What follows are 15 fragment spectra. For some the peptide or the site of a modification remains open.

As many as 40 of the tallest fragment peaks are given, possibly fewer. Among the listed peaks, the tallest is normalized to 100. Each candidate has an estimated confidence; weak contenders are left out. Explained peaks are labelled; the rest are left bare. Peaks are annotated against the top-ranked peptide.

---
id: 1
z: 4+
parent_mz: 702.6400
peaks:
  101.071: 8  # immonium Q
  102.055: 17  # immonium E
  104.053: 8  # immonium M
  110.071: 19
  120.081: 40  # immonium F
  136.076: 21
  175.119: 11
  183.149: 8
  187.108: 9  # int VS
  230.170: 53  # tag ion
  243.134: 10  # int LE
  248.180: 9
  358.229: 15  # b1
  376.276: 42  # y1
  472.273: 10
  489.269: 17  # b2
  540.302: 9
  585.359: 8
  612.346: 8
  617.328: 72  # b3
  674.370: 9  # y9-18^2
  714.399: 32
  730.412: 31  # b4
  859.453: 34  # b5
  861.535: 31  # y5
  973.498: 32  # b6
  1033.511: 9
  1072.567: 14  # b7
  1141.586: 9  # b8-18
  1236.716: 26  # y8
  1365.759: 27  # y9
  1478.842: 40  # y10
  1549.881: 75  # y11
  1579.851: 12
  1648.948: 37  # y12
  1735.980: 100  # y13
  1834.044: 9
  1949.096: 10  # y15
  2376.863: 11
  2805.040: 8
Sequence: [+229.1629]-QMQLENVSVALEFLDRESIK[+229.1629]
How sure: confident, 99%
Explained intensity: 81%

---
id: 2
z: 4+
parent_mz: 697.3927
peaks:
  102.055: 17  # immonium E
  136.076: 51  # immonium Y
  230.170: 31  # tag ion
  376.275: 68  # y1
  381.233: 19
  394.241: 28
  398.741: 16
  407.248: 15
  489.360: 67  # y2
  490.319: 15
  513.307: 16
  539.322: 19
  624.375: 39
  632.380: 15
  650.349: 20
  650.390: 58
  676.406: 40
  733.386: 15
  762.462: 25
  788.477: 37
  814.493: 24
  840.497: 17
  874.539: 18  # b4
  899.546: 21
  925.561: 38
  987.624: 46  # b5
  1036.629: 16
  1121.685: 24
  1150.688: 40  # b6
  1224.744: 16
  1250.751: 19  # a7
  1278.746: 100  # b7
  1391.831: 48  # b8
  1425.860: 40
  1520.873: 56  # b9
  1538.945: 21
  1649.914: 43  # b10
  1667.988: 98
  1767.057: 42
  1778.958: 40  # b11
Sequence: [+229.1629]-EK[+229.1629]SAIYQLEEEYENLLK[+229.1629]
How sure: confident, 99%
Explained intensity: 47% | Source protein: Desmoplakin (DSP, P15924) | Position in protein: 244-260 | Organism: Homo sapiens

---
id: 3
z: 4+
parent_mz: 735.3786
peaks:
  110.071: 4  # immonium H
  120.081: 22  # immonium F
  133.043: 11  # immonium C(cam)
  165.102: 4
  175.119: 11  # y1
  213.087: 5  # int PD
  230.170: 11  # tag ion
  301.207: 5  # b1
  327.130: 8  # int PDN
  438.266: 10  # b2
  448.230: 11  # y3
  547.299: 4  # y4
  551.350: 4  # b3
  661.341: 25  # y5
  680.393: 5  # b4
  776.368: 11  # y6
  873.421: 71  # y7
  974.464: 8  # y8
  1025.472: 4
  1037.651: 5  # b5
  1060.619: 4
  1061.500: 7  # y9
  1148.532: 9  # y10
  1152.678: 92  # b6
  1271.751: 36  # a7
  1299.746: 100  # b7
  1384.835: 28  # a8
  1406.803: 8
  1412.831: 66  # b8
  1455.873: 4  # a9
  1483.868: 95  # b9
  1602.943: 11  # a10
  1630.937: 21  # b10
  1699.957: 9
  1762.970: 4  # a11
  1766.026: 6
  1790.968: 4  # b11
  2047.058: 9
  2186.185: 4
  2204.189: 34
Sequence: [+229.1629]-AHIEK[+229.1629]DFIAFC[+57.0215]SSTPDNVSWR
How sure: confident, 99%
Explained intensity: 90% | Source protein: Caspase-1 (CASP1, P29466) | Position in protein: 321-341 | Organism: Homo sapiens

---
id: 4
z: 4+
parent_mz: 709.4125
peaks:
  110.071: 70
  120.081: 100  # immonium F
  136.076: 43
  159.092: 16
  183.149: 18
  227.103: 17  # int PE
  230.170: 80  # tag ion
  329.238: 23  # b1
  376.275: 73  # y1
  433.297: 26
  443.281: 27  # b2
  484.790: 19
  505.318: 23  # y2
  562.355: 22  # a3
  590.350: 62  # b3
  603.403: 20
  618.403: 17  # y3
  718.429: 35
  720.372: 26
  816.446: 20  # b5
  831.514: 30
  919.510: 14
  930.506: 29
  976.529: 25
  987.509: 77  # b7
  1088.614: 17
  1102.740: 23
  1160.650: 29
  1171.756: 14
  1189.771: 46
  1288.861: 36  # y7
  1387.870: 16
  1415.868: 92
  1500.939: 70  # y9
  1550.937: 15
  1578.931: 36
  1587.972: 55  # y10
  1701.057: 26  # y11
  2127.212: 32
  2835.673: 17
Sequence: [+229.1629]-VNFPENGFLSPDK[+229.1629]LSLLEK[+229.1629]
How sure: confident, 99%
Explained intensity: 51% | Source protein: DnaJ homolog subfamily A member 1 (DNAJA1, P31689) | Position in protein: 326-344 | Organism: Homo sapiens

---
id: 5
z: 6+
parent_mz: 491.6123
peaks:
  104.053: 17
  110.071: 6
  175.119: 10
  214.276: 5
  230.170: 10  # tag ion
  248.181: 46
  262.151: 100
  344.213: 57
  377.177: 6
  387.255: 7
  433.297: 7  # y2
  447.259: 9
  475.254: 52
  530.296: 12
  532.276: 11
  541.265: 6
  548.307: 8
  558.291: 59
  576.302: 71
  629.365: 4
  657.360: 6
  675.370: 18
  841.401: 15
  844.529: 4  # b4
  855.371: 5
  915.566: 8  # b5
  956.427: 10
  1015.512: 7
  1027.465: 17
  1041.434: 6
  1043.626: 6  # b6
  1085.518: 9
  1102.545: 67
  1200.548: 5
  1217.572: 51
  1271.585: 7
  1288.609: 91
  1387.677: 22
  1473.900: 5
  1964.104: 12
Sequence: [+229.1629]-K[+229.1629]AEGAQNQGQK[+229.1629]GEGAQNQGK[+229.1629]
How sure: tentative, 60%

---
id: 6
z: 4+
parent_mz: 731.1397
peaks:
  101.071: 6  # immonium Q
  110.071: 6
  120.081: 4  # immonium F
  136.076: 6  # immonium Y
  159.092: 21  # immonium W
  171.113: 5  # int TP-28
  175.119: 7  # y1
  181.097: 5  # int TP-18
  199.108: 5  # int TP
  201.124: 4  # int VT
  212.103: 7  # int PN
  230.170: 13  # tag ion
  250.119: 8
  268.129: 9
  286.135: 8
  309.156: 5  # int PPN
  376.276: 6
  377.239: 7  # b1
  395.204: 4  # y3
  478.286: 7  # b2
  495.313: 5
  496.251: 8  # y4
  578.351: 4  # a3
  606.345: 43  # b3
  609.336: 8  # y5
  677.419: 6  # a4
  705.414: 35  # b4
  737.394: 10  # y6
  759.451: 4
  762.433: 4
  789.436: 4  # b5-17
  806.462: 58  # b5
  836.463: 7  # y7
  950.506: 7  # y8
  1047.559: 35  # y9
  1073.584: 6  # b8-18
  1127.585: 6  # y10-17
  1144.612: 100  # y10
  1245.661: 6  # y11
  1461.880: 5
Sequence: [+229.1629]-FTQVTPTSLSAQWTPPNVQLTGYR
How sure: confident, 99%
Explained intensity: 89% | Source protein: Fibronectin (FN1, P02751) | Position in protein: 1821-1844 | Organism: Homo sapiens

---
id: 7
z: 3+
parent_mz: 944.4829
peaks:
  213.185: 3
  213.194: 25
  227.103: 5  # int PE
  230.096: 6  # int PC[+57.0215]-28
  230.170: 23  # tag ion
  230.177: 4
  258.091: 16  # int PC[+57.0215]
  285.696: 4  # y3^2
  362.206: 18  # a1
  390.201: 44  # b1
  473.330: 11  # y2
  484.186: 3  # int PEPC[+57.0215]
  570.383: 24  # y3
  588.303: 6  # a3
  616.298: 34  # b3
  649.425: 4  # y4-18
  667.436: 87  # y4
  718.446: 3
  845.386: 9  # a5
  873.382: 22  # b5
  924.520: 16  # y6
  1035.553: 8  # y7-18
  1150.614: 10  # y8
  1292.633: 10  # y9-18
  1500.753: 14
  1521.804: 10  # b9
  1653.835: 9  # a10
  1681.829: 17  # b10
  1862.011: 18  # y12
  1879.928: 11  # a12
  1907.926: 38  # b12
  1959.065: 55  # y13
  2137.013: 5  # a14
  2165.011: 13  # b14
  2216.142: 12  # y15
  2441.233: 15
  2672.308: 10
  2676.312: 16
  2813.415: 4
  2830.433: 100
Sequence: [+229.1629]-C[+57.0215]PEPC[+57.0215]PPPK[+229.1629]C[+57.0215]PEPC[+57.0215]PPPK[+229.1629]
How sure: confident, 99%
Explained intensity: 74%

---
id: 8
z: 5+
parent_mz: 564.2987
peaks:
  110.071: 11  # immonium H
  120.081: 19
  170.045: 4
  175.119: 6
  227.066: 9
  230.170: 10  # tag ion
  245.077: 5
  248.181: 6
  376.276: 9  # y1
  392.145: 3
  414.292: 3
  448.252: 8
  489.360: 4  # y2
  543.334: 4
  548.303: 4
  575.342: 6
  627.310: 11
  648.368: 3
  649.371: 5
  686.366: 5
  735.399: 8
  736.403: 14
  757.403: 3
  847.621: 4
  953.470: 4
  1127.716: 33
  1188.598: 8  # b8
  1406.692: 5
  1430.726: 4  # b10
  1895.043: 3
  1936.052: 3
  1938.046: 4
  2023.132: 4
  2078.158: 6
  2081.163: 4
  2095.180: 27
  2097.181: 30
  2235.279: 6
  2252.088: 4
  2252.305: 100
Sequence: [+229.1629]-HLEHQEGQLEVPEEQMGQLK[+229.1629]
How sure: tentative, 60%

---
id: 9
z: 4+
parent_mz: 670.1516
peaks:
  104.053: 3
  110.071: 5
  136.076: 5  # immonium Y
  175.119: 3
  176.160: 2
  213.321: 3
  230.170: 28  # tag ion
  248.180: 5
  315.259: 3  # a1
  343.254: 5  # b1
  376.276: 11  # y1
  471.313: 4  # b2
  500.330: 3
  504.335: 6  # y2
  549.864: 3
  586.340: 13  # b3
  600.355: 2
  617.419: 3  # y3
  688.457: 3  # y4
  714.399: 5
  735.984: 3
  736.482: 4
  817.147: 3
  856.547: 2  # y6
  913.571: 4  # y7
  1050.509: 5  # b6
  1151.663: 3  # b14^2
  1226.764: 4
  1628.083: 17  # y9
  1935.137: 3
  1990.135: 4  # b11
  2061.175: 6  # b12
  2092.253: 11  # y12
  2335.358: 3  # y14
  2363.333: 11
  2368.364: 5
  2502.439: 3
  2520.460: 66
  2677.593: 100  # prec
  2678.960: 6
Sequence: [+229.1629]-IQDWYDK[+229.1629]K[+229.1629]GPAAIQK[+229.1629]
How sure: confident, 99%
Explained intensity: 63% | Source protein: Keratin, type I cytoskeletal 9 (KRT9, P35527) | Position in protein: 185-199 | Organism: Homo sapiens

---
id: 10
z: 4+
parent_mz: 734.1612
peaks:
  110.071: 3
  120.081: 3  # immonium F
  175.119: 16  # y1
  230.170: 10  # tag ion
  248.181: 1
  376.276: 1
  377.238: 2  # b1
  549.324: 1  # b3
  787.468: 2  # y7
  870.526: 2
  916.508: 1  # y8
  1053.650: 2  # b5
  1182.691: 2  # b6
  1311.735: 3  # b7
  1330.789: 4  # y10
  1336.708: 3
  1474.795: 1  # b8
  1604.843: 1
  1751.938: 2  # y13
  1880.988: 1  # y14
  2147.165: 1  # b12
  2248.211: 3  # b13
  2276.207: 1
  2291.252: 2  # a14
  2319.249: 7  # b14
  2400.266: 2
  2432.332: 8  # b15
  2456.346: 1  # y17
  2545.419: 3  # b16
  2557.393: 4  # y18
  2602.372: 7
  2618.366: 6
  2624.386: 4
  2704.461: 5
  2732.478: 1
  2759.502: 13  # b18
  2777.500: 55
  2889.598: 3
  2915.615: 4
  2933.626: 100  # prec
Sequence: [+229.1629]-FTAFK[+229.1629]EEYEGK[+229.1629]ETALLVDR
How sure: confident, 99%
Explained intensity: 66% | Source protein: Cleavage stimulation factor subunit 3 (CSTF3, Q12996) | Position in protein: 509-527 | Organism: Homo sapiens

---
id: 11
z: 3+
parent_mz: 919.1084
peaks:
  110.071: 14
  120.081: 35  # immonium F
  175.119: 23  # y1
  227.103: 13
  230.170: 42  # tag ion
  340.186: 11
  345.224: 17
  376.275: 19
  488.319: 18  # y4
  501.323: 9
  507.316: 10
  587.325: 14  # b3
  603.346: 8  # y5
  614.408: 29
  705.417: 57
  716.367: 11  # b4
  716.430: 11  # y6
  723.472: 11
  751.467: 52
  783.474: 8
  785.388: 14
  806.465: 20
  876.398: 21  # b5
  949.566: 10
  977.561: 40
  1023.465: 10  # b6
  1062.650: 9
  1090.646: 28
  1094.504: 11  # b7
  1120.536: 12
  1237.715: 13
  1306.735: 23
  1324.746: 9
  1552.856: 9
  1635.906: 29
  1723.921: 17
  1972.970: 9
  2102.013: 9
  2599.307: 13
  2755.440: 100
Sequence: [+229.1629]-ELDEC[+57.0215]FAQANDQM[+15.9949]EILDSLIR
How sure: fairly confident, 90%
Explained intensity: 25% | Source protein: Desmoplakin (DSP, P15924) | Position in protein: 106-126 | Organism: Homo sapiens

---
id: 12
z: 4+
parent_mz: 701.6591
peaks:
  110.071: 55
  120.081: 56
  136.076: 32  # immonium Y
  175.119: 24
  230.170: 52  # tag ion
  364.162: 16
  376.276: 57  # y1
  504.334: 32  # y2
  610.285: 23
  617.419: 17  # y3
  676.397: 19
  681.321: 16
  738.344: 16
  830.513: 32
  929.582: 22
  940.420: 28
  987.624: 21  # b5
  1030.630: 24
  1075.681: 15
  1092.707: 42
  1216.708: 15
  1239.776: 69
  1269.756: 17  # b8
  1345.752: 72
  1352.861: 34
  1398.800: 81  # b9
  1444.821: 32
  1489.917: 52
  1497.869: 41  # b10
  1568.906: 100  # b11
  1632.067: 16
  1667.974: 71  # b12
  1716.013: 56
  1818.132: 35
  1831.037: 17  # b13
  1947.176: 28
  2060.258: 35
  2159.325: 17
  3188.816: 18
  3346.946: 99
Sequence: [+229.1629]-SELAK[+229.1629]GPQEVAVYVQELQK[+229.1629]
How sure: confident, 99%
Explained intensity: 36% | Source protein: Early endosome antigen 1 (EEA1, Q15075) | Position in protein: 274-292 | Organism: Homo sapiens

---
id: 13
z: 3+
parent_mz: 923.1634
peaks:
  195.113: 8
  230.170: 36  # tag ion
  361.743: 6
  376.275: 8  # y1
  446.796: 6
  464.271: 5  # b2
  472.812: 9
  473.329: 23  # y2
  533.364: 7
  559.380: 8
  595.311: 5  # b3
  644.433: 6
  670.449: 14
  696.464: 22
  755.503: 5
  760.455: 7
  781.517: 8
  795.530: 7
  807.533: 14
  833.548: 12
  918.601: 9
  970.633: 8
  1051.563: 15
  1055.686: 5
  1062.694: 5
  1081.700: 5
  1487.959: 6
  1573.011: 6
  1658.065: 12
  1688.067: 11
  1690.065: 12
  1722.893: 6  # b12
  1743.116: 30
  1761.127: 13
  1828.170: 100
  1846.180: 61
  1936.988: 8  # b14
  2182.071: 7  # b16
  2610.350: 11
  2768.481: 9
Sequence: [+229.1629]-FSMPGFK[+229.1629]GEGPEVDMNLPK[+229.1629]
How sure: fairly confident, 90%
Explained intensity: 18% | Source protein: Neuroblast differentiation-associated protein AHNAK (AHNAK, Q09666) | Position in protein: 1518-1536 | Organism: Homo sapiens

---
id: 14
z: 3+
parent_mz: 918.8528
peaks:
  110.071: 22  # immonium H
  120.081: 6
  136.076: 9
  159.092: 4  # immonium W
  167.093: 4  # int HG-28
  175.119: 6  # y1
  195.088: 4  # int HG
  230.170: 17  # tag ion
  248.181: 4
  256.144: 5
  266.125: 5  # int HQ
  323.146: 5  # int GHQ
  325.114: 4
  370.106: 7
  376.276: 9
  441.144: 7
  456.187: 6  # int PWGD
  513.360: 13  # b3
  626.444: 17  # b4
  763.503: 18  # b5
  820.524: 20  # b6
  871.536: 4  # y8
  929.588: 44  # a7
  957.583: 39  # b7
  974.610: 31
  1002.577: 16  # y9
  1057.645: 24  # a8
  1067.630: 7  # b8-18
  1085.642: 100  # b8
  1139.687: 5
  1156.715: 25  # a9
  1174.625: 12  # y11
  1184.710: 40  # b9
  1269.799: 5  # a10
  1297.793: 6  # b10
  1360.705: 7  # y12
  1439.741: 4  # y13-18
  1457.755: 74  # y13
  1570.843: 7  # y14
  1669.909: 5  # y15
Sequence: [+229.1629]-IGLIHGHQVIPWGDMASLALLQR
How sure: confident, 99%
Explained intensity: 87% | Source protein: Vacuolar protein sorting-associated protein 29 (VPS29, Q9UBQ0) | Position in protein: 82-104 | Organism: Homo sapiens

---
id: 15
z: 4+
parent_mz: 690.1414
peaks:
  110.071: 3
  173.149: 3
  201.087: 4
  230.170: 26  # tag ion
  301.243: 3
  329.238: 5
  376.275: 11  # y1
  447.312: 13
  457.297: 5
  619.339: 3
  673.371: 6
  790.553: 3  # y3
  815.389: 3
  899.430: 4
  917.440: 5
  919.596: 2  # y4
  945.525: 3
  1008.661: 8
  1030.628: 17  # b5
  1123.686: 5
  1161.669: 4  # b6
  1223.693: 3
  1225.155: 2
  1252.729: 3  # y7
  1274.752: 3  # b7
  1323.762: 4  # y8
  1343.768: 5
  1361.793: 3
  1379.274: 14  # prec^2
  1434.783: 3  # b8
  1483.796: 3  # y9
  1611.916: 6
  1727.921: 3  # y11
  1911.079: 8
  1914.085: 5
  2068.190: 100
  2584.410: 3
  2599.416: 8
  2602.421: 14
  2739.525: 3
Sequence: [+229.1629]-TIK[+229.1629]NDMLC[+57.0215]AGFEEGK[+229.1629]K[+229.1629]
How sure: confident, 99%
Explained intensity: 29% | Source protein: Serine protease 27 (PRSS27, Q9BQR3) | Position in protein: 207-222 | Organism: Homo sapiens

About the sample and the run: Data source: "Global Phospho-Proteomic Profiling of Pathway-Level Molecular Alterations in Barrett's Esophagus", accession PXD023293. Sample origin: Homo sapiens. The protease here was trypsin. Spectra from Q Exactive HF-X. Fragment m/z values are singly charged equivalents where a charge could be assigned, and as recorded otherwise.